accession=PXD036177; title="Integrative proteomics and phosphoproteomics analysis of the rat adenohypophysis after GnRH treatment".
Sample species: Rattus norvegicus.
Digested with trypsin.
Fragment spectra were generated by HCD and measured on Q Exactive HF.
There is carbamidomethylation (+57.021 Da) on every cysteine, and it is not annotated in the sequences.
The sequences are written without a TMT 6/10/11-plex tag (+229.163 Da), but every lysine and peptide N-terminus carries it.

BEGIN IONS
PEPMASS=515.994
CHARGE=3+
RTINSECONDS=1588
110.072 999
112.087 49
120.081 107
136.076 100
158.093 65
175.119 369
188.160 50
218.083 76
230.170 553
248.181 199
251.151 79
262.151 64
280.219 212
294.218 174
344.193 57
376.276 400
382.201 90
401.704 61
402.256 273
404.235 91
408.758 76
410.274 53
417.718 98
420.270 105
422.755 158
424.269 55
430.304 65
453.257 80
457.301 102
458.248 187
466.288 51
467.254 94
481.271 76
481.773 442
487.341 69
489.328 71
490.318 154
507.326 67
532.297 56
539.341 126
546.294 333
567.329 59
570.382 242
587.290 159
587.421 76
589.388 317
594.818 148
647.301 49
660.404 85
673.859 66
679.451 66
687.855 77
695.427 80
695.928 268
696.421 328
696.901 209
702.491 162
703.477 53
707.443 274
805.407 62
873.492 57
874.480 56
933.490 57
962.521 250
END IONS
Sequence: GAVLHHLVNK, 0.99
Monoisotopic mass: 1544.9557 Da; Backbone bonds with an ion: 7 of 9; Protein match: Chromosome alignment-maintaining phosphoprotein 1 (Champ1, A6IWF8); Protein positions: 711-720; Precursor neutral mass: 1544.960 Da; Order not fixed by the main ion series: G1-V3
Assigned peaks: imm(H) at 110.07, intact tag at 230.17, y1 at 376.28, y3 at 589.39, b5 at 707.44, b4 at 570.38, b6^2 at 422.76, y2 at 490.32, y5^2 at 420.27, b3 at 457.30, a5 at 679.45